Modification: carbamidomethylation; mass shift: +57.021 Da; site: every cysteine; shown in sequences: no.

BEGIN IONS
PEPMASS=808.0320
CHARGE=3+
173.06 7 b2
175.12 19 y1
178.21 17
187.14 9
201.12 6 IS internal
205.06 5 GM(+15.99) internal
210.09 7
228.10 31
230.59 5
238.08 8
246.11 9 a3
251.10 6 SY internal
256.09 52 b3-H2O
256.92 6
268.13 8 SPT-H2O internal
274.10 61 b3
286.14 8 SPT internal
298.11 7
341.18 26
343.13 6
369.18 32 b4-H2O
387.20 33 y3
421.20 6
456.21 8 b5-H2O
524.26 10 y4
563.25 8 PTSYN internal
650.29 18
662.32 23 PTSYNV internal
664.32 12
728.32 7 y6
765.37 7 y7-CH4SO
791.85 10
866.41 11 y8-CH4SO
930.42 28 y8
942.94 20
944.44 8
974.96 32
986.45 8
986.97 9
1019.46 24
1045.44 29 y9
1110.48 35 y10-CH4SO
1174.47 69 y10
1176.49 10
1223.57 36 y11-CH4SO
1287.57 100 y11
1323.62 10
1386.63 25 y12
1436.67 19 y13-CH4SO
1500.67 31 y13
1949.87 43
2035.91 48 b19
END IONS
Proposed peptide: DGTISPTSYNVIEDTTGM(+15.99)HPDR [0.99]
Calculated monoisotopic mass: 2421.0754 Da
Backbone bonds with an ion: 12 of 21
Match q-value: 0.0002
Protein match: Piwi-like protein Siwi (LOC113497222, A0A7E5VWI4)
Protein's organism: Trichoplusia ni
Order not fixed by the main ion series: D1-G2, I4-Y9, G17-M18, P20-D21

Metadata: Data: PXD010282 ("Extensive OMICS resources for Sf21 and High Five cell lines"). The study's record names Spodoptera frugiperda and Trichoplusia ni. Sample conditions: strain: High Five; material: cells; extract: tryptic peptides, high pH reversed-phase prefractionated; method: MaxQuant Andromeda peak list, HCD FTMS. The enzyme used for digestion was trypsin. Fragment m/z values are singly charged equivalents where a charge could be assigned, and as recorded otherwise.